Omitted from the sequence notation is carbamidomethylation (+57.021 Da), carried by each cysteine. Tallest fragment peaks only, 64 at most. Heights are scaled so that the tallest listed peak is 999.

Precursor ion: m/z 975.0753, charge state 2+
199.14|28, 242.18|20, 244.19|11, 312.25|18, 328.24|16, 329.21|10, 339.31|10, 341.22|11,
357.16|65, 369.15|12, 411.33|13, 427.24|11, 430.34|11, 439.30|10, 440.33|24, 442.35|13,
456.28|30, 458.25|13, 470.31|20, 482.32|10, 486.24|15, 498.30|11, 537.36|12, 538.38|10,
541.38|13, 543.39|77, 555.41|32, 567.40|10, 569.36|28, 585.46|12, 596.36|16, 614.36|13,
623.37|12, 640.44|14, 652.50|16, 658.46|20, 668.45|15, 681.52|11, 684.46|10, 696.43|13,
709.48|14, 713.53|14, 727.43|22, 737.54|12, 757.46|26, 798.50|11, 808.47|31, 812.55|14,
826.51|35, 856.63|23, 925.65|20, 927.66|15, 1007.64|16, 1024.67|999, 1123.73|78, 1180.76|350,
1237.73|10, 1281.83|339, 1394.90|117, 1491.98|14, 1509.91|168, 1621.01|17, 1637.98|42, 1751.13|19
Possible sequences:
* VVLQDLTGVPAVVDLAALR, 99%
Precursor error: +0.2 ppm
Intensity explained: 77%
Backbone bonds with an ion: 13 of 18
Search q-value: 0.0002
Precursor neutral mass: 1948.136 Da
Peak labels: 199.14 b2, 430.34 y4, 440.33 b4, 543.39 y5, 555.41 b5, 658.46 y6, 757.46 y7, 808.47 b8-H2O, 826.51 b8, 856.63 y8, 1024.67 y10, 1123.73 y11, 1180.76 y12, 1281.83 y13, 1394.90 y14, 1509.91 y15, 1637.98 y16

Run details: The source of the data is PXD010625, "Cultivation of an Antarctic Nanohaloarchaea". Recorded for this sample: run type: fraction series; organism: Candidatus Nanohaloarchaeum antarcticus with Halorubrum lacusprofundi (enrichment co-culture); material: cells (whole cell protein extract); extract: SDS-PAGE gel slice, in-gel trypsin digest; fraction: gel slice 95-175 kDa. Digest: trypsin. Acquisition instrument: Orbitrap Fusion Lumos. Fragments were measured at unit resolution, so match them within 0.5 m/z.